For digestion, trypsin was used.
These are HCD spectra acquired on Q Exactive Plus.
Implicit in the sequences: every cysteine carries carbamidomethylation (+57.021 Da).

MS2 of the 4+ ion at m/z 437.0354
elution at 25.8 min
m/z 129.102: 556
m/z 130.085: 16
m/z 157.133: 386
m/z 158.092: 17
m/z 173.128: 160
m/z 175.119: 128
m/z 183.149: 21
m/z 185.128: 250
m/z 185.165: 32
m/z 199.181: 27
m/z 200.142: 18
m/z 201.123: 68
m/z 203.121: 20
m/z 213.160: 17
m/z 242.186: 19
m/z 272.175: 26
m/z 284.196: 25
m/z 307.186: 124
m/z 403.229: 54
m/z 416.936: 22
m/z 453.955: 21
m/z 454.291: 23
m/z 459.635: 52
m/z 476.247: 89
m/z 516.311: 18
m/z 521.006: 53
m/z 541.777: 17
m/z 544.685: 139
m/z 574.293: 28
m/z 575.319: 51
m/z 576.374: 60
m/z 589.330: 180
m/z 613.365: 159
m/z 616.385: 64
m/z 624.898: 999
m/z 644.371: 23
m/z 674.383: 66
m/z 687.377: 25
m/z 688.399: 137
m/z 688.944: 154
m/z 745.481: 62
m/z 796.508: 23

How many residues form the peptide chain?
Its length is 16 residues.

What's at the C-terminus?
Residue: arginine (R).

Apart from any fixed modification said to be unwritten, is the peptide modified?
No, none to report.

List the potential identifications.
1) LAAIKPAKRPQLALVR [near certain, 99%]

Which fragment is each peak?
- a2, 157.133
- y1-NH3, 158.092
- y1, 175.119
- b2, 185.128
- int LV-CO, 185.165
- int LV, 213.160
- int IK, 242.186
- int ALV, 284.196
- y11 3+, 416.936
- y12 3+, 459.635
- y14 3+, 521.006
- y15 3+, 544.685
- y10 2+, 576.374
- y11-NH3 2+, 616.385
- y11 2+, 624.898
- y12 2+, 688.944
- y13 2+, 745.481
- y7, 796.508

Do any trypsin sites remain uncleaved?
1 found, after K8.

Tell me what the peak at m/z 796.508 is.
m/z 796.508 is identified as y7, representing the last 7 residues (PQLALVR), charge 1+.

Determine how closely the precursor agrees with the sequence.
The computed m/z is 437.0373; the error is therefore -4.3 ppm.

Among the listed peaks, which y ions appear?
y1, y7, y10, y11, y12, y13, y14 and y15.